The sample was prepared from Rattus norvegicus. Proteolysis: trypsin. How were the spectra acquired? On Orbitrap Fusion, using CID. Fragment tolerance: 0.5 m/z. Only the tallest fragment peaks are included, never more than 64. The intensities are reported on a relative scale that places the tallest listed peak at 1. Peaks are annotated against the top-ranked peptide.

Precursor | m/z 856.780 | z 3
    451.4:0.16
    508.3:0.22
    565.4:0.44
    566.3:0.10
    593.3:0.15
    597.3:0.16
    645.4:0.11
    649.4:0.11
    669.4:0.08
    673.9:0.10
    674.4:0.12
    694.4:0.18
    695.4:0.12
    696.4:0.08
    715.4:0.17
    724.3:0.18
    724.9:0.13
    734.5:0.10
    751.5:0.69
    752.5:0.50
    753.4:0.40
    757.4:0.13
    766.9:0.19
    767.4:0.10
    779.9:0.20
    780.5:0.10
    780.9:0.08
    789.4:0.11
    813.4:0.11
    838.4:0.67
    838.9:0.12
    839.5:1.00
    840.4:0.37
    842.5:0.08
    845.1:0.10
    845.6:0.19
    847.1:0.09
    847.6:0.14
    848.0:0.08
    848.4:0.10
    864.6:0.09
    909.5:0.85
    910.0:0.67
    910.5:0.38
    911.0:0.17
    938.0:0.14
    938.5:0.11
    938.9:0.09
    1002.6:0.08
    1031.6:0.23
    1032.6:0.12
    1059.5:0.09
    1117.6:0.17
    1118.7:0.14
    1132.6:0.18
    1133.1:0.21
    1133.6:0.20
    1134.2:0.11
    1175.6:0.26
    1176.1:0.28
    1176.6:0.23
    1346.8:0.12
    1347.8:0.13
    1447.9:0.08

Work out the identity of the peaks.
451.4 y1+
508.3 y2+
565.4 y3+
694.4 y4+
751.5 y5+
864.6 y6+
1031.6 b6+
1346.8 b9+
673.9 b9++
1447.9 b10+
724.3 b10++
909.5 b13++
938.0 b14++
1002.6 b15++
1059.5 b17++
715.4 b10-H2O++
779.9 b11-H2O++
789.4 b4+ or b11++
566.3 y3+ isotope
1032.6 b6+ isotope

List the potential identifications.
#1 [iTRAQ8plex]-NLQEEISDLTEQLGEGGK[iTRAQ8plex] | 0.99

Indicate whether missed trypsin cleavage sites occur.
No.